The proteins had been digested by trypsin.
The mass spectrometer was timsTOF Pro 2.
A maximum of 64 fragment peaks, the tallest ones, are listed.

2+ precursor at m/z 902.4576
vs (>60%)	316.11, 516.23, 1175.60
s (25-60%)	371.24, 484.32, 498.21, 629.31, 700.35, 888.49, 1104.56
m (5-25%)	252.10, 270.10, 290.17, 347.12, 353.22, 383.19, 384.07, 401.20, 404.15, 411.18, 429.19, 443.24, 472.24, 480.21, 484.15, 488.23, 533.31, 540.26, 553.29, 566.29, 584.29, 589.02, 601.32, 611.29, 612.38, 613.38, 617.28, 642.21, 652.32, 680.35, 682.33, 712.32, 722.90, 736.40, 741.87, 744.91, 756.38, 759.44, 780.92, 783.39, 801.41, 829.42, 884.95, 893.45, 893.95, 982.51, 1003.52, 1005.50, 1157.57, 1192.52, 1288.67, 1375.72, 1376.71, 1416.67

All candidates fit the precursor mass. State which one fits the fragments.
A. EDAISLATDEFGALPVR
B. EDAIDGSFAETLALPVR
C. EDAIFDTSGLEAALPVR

A fits best. Ion types: b and y; matched: 18 for A, 6 for B and 6 for C.

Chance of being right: 99%
Explained peaks: {"316.11": "b3+", "371.24": "y3+", "411.18": "b4-H2O+", "429.19": "b4+", "484.32": "y4+", "488.23": "a5+", "498.21": "b5-H2O+", "516.23": "b5+", "611.29": "b6-H2O+", "612.38": "y6+", "629.31": "b6+", "682.33": "b7-H2O+", "700.35": "b7+", "736.40": "y14-NH3++", "744.91": "y14++", "759.44": "y7+", "783.39": "b8-H2O+", "801.41": "b8+", "829.42": "y16-NH3++", "888.49": "y8+", "893.45": "parent-H2O++", "893.95": "parent-NH3++", "1003.52": "y9+", "1104.56": "y10+", "1157.57": "y11-H2O+", "1175.60": "y11+", "1192.52": "b11+", "1288.67": "y12+", "1375.72": "y13+", "1376.71": "y13+ isotope"}